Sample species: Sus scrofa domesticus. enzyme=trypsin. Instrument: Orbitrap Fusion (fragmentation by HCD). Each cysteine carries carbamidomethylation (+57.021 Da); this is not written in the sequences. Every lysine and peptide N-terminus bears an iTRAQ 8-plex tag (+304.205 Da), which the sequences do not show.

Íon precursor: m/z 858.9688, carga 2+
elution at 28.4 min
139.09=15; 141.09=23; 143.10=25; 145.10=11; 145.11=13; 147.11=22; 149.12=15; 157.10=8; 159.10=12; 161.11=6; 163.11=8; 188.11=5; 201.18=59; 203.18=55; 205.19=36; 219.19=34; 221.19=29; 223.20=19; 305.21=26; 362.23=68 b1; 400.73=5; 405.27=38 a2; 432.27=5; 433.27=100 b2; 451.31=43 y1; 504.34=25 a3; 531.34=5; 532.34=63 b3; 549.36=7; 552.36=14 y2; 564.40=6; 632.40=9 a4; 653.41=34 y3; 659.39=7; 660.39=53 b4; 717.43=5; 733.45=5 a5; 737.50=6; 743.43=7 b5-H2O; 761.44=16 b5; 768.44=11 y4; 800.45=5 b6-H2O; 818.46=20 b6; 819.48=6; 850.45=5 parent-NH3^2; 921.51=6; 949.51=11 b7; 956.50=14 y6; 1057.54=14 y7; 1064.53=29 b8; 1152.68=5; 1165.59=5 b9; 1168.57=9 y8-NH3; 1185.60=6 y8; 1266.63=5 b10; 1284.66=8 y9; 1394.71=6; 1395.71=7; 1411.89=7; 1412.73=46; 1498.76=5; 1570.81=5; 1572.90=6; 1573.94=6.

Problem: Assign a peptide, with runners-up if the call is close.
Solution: GAVQTGMDTTK 0.99

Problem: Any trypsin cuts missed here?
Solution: No missed cleavages.

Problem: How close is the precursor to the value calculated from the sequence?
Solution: Computed m/z 858.9741, giving -6.2 ppm error.